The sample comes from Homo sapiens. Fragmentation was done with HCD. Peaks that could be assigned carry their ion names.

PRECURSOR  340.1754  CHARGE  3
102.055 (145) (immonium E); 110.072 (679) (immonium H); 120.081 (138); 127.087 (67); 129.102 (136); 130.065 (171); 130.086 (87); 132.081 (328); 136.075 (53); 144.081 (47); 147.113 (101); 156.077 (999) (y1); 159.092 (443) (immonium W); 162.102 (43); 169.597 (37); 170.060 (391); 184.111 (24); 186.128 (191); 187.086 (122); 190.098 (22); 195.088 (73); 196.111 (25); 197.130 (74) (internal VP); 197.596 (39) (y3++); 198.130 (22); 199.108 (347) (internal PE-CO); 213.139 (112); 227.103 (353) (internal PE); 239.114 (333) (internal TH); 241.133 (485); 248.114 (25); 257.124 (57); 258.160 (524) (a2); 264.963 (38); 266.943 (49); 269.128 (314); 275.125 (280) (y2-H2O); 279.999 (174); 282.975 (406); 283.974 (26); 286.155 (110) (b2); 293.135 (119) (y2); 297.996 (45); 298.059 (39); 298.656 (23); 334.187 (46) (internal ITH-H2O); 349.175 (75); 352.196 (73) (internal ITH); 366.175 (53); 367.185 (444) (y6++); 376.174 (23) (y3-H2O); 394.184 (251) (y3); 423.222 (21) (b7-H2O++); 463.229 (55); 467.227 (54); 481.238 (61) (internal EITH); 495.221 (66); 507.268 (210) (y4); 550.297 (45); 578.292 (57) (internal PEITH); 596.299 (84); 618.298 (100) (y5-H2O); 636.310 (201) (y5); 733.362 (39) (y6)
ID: WVPEITHH
Chance of being right: 99%
Molecular formula: C48H67N13O12
Theoretical neutral mass: 1017.5032 Da
Precursor error: +1.1 ppm
From protein: Cell division control protein 42 homolog (CDC42, P60953)
Protein positions: 97-104
Taxon: Homo sapiens
Observed mass: 1017.504 Da
Residues the ladder does not order: W1-V2